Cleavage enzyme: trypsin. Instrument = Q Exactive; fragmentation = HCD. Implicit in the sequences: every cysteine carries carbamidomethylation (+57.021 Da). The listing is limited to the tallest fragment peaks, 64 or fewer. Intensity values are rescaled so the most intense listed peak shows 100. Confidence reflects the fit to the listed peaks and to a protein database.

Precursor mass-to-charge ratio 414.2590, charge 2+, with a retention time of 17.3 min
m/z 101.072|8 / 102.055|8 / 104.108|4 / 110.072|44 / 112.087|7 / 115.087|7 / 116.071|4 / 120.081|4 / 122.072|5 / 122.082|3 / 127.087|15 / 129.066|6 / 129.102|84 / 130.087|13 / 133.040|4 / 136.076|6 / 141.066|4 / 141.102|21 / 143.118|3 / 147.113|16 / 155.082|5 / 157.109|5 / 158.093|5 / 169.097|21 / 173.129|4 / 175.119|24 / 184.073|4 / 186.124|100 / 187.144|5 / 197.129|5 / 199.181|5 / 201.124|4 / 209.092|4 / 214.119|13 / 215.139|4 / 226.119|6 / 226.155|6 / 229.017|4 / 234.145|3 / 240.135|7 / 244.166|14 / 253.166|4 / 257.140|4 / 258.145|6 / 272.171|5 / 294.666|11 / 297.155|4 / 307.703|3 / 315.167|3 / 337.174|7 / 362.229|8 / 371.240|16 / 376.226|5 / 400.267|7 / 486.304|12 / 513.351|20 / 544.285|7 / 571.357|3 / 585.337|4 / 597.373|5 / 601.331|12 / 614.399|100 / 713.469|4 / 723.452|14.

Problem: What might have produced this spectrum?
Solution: {"NVTIRPK": "confident"}

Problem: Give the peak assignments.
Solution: 614.399 (y5), 186.124 (a2), 129.102 (y1-H2O), 513.351 (y4), 371.240 (int TIR), 147.113 (y1), 244.166 (y2), 130.087 (y1-NH3), 214.119 (b2), 112.087 (immonium R-NH3), 400.267 (y3), 226.155 (y2-H2O), 597.373 (y5-NH3), 713.469 (y6), 297.155 (b3-H2O), 307.703 (y5 2+), 315.167 (b3)

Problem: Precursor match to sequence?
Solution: Error +1.2 ppm vs. calculated m/z 414.2585.

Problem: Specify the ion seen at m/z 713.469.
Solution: The peak at m/z 713.469 is the ion y6, which here means the last 6 residues (VTIRPK), charge 1+.